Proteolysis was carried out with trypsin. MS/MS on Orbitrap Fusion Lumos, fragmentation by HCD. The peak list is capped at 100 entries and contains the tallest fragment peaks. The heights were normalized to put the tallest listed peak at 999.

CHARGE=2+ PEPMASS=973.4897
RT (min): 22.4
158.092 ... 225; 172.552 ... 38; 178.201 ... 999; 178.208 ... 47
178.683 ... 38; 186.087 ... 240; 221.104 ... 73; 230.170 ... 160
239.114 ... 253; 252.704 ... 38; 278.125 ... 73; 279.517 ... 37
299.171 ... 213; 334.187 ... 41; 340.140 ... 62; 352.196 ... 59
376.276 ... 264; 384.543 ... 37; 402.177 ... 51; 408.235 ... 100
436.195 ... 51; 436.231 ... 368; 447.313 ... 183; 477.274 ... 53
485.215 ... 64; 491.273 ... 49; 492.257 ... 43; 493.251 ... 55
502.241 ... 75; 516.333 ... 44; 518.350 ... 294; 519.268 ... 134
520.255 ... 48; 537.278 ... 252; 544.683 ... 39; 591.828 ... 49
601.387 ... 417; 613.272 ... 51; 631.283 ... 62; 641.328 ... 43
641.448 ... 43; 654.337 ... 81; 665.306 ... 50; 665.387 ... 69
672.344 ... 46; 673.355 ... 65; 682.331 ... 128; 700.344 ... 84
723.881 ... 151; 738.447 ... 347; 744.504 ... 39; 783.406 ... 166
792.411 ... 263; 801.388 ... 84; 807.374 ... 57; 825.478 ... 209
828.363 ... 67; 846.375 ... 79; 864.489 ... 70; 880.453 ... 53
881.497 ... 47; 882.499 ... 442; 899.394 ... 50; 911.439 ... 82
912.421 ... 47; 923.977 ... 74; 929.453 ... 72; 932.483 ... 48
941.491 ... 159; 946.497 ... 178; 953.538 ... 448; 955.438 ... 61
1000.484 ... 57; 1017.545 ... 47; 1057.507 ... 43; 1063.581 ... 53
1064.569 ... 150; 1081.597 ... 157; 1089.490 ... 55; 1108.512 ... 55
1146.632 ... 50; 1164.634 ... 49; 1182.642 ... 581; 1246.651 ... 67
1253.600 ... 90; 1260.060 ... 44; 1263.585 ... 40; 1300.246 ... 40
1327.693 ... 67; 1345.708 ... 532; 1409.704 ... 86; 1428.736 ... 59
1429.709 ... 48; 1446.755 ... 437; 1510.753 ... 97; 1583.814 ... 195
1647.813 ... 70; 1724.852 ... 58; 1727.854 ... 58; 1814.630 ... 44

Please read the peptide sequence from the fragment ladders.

The 2+ precursor ion, m/z 973.4897, has neutral mass 1944.965 Da.

Take water plus a proton (19.018) as the start and read the y series from the C-terminus:
y1 376.276: +357.258 = K(+229.16)
y2 447.313: +71.037 = A
y3 518.350: +71.037 = A
y4 665.387: +147.037 = M(+15.99)
y 946.497: +281.110 = a gap, left open
y 1017.545: +71.048 = A
y 1246.651: +229.106 = a gap consistent with Q + T
y 1409.704: +163.053 = Y
y 1510.753: +101.049 = T
y 1647.813: +137.060 = H
From: last y ion; to: whole peptide (MH+); difference: 298.16 = a gap, left open

The b ions, taken from the N-terminus, build up from a proton (1.007):
b2 186.087: +185.080 = a gap consistent with A + N, or G + Q
b3 299.171: +113.084 = L/I
b4 436.231: +137.060 = H
b5 537.278: +101.047 = T
b6 700.344: +163.066 = Y
b7 801.388: +101.044 = T
b8 929.453: +128.065 = Q
b9 1000.484: +71.031 = A
b10 1057.507: +57.023 = G

b 1057.507 plus y 665.387 differs from the neutral mass plus two protons by 224.09 = a gap consistent with H + S

What the steps support is <185.080>LHTYTQAG<224.09>M(+15.99)AAK(+229.16); they leave the rest open. Read L as L or I.

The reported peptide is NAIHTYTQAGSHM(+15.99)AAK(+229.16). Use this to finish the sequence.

185.080: NA, 185.080 by calculation
224.09: SH, 224.091 by calculation
Its calculated mass is 1944.968 Da, and the precursor gives 1944.965.

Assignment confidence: 99%
Explained peaks: 376.276 = y1+; 447.313 = y2+; 518.350 = y3+; 665.387 = y4+; 946.497 = y7+; 1017.545 = y8+; 1246.651 = y10+; 1409.704 = y11+; 1510.753 = y12+; 1647.813 = y13+; 186.087 = b2+; 299.171 = b3+; 436.231 = b4+; 537.278 = b5+; 700.344 = b6+; 801.388 = b7+; 929.453 = b8+; 1000.484 = b9+; 1057.507 = b10+; 601.387 = y4-CH4SO+; 738.447 = y5-CH4SO+; 825.478 = y6-CH4SO+; 882.499 = y7-CH4SO+; 953.538 = y8-CH4SO+; 1081.597 = y9-CH4SO+; 1182.642 = y10-CH4SO+; 1345.708 = y11-CH4SO+; 1446.755 = y12-CH4SO+; 1583.814 = y13-CH4SO+; 519.268 = b5-H2O+; 520.255 = b5-NH3+; 682.331 = b6-H2O+; 911.439 = b8-H2O+; 912.421 = b8-NH3+; 1263.585 = b12-H2O+; 158.092 = a2+; 408.235 = a4+; 672.344 = a6+; 941.491 = prec-CH4SO++; 334.187 = internal IHT-H2O; 352.196 = internal IHT; 402.177 = internal HTY; 230.170 = intact tag